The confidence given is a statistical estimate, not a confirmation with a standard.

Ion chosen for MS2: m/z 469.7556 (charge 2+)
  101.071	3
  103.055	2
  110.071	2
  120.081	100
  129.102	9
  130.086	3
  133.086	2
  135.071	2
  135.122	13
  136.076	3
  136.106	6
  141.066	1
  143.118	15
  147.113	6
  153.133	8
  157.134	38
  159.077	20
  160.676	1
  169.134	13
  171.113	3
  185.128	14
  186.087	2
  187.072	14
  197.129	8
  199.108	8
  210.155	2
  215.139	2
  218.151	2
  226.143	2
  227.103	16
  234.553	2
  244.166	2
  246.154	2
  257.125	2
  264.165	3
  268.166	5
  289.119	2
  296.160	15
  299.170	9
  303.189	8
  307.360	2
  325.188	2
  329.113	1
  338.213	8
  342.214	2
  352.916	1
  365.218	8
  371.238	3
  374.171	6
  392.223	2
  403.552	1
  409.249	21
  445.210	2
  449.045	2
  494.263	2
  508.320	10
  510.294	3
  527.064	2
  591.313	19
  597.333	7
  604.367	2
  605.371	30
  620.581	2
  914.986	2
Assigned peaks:
153.133,y1 +K(+6.02)
338.213,y3 +GQ
409.249,y4 +A
508.320,y5 +V
605.371,y6 +P
303.189,y6++
187.072,b2 +DA
135.122,y1-H2O
136.106,y1-NH3
264.165,y2-NH3
392.223,y4-NH3
159.077,a2
143.118,int. VA-CO
169.134,int. PV-CO
171.113,int. VA
186.087,int. GQ
197.129,int. PV
257.125,int. AGQ
268.166,int. PVA
325.188,int. PVAG
101.071,immonium Q
120.081,immonium F
Potential peptides:
1. DAFPVAGQK(+6.02): firm, 99%
Formula: C36[13C]6H65N11O13
Intensity explained: 58%
Bond coverage: 6 of 8
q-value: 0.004
Neutral mass: 937.497 Da
Order taken from the database: D1-A2, G7-Q8

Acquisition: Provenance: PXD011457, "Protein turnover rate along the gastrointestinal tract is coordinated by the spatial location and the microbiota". Origin (species): Mus musculus. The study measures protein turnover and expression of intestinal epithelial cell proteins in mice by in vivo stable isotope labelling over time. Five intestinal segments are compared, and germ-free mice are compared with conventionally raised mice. Sample conditions: treatment: germ-free. The digestion used trypsin. The fragmentation method was HCD.